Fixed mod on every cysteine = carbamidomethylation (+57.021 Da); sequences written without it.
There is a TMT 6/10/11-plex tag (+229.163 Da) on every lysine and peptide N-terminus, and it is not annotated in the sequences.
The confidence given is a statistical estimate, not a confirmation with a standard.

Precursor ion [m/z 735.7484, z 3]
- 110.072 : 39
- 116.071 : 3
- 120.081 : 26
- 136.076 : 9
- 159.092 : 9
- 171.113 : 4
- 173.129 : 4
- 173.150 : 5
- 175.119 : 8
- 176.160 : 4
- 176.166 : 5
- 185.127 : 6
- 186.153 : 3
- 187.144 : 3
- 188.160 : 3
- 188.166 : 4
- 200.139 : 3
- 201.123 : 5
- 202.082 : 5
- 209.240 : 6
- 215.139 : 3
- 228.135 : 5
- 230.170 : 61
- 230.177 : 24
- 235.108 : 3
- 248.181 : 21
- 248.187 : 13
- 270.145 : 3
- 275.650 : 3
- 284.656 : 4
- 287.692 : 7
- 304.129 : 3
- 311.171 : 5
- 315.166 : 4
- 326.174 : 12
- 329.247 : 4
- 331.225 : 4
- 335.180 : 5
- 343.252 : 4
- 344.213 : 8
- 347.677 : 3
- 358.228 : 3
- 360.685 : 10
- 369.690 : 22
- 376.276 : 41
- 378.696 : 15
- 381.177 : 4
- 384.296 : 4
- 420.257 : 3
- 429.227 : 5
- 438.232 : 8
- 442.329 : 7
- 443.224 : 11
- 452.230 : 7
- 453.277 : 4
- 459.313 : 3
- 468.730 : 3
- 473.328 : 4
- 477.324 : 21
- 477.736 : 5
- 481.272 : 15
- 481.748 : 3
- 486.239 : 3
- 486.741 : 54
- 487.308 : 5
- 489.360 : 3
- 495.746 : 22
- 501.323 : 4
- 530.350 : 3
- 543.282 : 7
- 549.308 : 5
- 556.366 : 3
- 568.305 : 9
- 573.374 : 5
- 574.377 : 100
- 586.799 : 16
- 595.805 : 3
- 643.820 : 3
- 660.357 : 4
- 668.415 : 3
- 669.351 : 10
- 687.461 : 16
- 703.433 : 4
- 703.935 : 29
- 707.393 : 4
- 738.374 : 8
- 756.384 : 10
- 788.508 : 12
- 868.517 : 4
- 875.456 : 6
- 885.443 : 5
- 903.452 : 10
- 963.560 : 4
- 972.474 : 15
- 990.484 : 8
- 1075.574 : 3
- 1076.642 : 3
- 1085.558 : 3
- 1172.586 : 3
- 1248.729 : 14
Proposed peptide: NHSTSFSLSNLTLPTK (high, 99%)
Modifications: only the fixed ones | Explained intensity: 68% | Bond coverage: 13 of 15 | Observed mass: 2204.223 Da | Order taken from the database: L8-S9, N10-L11
Annotated peaks:
376.28	y1
477.32	y2
574.38	y3
287.69	y3²⁺
687.46	y4
788.51	y5
344.21	b1
481.27	b2
568.31	b3
284.66	b3²⁺
669.35	b4
335.18	b4²⁺
756.38	b5
378.70	b5²⁺
903.45	b6
452.23	b6²⁺
990.48	b7
495.75	b7²⁺
595.81	b9²⁺
459.31	y2-H2O
556.37	y3-H2O
275.65	b3-H2O²⁺
326.17	b4-H2O²⁺
738.37	b5-H2O
369.69	b5-H2O²⁺
885.44	b6-H2O
443.22	b6-H2O²⁺
972.47	b7-H2O
486.74	b7-H2O²⁺
1085.56	b8-H2O
543.28	b8-H2O²⁺
1172.59	b9-H2O
586.80	b9-H2O²⁺
643.82	b10-H2O²⁺
453.28	a2
875.46	a6
173.13	int(SL-CO)
187.14	int(LT-CO)
200.14	int(NL-CO)
201.12	int(SL)
202.08	int(SN)
215.14	int(LT)
228.14	int(NL)
235.11	int(SF)
315.17	int(LSN)
110.07	H immonium
120.08	F immonium
230.17	tag ion

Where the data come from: The sample was sourced from Homo sapiens. The sample: run type: fraction series; material: cells; fraction: 8. The digestion used trypsin. Acquisition details: instrument Q Exactive HF, fragmentation HCD.